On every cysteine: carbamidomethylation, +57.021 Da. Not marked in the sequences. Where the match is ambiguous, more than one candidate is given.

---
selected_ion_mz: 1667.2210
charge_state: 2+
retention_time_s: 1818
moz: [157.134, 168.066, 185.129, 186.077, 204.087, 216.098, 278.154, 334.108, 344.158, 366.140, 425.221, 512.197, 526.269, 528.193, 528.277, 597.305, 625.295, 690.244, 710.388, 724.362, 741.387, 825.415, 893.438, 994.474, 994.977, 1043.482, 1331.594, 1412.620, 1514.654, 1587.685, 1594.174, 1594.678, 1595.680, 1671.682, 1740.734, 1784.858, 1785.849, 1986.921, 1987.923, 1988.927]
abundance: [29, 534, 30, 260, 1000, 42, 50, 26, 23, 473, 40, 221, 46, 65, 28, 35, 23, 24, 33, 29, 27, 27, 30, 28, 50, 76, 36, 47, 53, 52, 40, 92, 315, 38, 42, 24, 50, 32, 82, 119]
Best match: none found

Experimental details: Biological source: Homo sapiens. Digestion enzyme: trypsin. For these measurements the instrument was Orbitrap Fusion.